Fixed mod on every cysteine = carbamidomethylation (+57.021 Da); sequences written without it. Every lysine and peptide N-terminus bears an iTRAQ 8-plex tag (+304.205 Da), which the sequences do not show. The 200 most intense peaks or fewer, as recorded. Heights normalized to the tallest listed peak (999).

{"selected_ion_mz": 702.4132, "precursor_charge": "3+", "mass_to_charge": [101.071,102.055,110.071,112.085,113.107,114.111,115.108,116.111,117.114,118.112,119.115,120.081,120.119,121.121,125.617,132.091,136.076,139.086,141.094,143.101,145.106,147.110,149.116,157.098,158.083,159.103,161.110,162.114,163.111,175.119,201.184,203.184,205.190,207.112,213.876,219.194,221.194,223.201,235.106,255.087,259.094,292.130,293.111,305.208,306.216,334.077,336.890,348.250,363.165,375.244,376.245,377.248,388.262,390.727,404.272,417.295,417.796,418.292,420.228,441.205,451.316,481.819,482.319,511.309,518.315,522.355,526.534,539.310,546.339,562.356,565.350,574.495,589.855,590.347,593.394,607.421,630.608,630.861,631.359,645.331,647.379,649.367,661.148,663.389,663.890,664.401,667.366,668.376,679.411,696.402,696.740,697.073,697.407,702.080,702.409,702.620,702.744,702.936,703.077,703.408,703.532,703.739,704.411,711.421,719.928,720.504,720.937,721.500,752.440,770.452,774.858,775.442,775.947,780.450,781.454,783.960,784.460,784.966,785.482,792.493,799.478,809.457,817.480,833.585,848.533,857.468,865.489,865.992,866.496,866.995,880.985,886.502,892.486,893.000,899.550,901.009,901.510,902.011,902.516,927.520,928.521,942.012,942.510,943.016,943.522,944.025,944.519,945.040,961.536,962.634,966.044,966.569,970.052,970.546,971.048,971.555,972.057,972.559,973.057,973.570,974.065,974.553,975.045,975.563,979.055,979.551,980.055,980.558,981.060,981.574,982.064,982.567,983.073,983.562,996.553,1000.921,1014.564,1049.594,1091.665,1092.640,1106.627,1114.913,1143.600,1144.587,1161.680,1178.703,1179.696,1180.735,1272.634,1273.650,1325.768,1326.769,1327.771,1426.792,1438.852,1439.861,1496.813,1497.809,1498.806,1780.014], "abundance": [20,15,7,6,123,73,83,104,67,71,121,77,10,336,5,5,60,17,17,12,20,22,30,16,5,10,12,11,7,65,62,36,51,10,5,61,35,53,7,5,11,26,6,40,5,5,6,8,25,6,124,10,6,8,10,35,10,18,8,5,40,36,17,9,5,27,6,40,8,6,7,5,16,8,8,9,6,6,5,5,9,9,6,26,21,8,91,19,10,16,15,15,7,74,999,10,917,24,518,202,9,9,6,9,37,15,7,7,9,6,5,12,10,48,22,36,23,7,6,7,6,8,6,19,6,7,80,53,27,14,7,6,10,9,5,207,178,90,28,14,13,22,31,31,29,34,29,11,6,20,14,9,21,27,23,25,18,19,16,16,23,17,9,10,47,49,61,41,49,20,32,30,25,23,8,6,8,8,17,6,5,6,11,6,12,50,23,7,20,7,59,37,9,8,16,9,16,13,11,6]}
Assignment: AYQIFSEEILKR (very high, 99%)
Modifications: only the fixed ones
Formula: C83[13C]14H157N23[15N]2O26
Precursor mass error: +1.7 ppm
Bonds covered: 11 of 11
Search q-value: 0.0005
Neutral mass: 2104.218 Da
Residues the ladder does not order: none
Fragment matches: imm. Q 101.071, imm. E 102.055, imm. R-17 112.085, reporter 113.107, reporter 114.111, reporter 115.108, reporter 116.111, reporter 117.114, reporter 118.112, reporter 119.115, reporter 120.119, reporter 121.121, imm. Y 136.076, y1 175.119, internal FS-28 207.112, internal FS 235.106, internal EE 259.094, internal YQ 292.130, a1 348.250, b1 376.245, b1+i 377.248, y4^2 417.295, y4^2+i 417.796, y5^2 481.819, y5^2+i 482.319, a2 511.309, b2 539.310, y6^2 546.339, y7^2 589.855, y2 607.421, b3-18 649.367, y8^2 663.389, y8^2+i 663.890, b3 667.366, p-18^3 696.402, p-18^3+i 696.740, p-18^3+2i 697.073, p-18^3+3i 697.407, p^3 702.409, p^3+i 702.744, p^3+2i 703.077, p^3+3i 703.408, y9-17^2 711.421, y9^2 719.928, y3 720.504, y10-17^2 775.442, y10-17^2+i 775.947, b4 780.450, b4+i 781.454, y10^2 783.960, y10^2+i 784.460, y10^2+2i 784.966, y4 833.585, y11^2 865.489, y11^2+i 865.992, y11^2+2i 866.496, y11^2+3i 866.995, b5 927.520, b5+i 928.521, y5 962.634, b11^2 966.044, b6-18 996.553, b6 1014.564, y6 1091.665, b7 1143.600, y7-17 1161.680, y7 1178.703, y7+i 1179.696, b8 1272.634, y8 1325.768, y8+i 1326.769, y8+2i 1327.771, y9 1438.852, y9+i 1439.861

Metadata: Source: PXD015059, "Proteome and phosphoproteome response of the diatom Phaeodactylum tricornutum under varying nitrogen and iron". The sample was sourced from Phaeodactylum tricornutum. The peptides come from proteins digested with trypsin. The data come from LTQ Orbitrap Velos.